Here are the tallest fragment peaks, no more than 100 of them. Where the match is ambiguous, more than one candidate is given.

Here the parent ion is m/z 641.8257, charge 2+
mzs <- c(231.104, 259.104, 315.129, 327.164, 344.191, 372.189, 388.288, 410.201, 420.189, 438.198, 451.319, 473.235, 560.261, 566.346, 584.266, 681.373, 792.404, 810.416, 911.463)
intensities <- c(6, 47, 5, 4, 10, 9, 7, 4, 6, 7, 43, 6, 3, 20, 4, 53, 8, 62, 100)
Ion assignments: b3 at 259.104; a4 at 344.191; b4 at 372.189; y1 at 451.319; b5 at 473.235; y2 at 566.346; b6-H2O at 584.266; y3 at 681.373; y4-H2O at 792.404; y4 at 810.416; y5 at 911.463
Best candidate: SGNLTEDDK(tmtpro) [99%]
Modified residues: a TMTpro tag on K9; Bonds covered: 6 of 8; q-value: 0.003; Organism: Homo sapiens

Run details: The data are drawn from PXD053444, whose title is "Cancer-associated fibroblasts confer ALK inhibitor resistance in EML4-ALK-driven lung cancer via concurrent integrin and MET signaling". Source species: Homo sapiens. Experimental condition: run type: fraction series; extract: whole proteome (no phospho-enrichment); tmt channels: vehicle (DMSO) or ALK inhibitor (AL1), monoculture or coculture with fibroblasts, 4 replicates each; fraction: 19. The digest was prepared with trypsin. The data come from Q Exactive.